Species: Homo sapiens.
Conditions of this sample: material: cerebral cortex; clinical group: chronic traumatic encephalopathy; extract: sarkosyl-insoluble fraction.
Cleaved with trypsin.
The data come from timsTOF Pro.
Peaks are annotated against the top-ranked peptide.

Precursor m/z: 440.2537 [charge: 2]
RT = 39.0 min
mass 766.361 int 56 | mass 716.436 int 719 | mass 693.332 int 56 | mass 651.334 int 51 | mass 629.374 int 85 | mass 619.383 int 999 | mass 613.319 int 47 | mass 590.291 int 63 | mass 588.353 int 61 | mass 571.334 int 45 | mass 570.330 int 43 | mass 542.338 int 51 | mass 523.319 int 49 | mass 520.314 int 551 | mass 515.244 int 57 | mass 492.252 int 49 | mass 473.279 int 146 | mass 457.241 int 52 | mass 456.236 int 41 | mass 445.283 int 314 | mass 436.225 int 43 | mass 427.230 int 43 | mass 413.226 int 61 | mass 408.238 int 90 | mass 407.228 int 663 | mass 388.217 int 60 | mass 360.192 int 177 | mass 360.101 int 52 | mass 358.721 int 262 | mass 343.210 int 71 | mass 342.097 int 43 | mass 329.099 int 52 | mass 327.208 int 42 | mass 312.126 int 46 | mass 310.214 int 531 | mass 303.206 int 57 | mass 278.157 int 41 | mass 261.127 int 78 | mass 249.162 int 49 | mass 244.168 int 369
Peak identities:
619.383: y(5)+
716.436: y(6)+
407.228: y(3)+
520.314: y(4)+
310.214: int. PVL
244.168: y(2)+
445.283: a(4)+
358.721: y(6)++
360.192: b(3)+
473.279: b(4)+
261.127: b(2)+
570.330: int. PVLYP
Possible sequences:
  YPVLYPK	98%
Formula: C45H66N8O10
Calculated monoisotopic mass: 878.4902 Da
Mass error: +3.0 ppm
Share of listed intensity explained: 76%
Bond coverage: 5 of 6
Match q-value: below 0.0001
Neutral mass: 878.493 Da
Peptide ends: one end was not made by the enzyme
Order taken from the database: P6-K7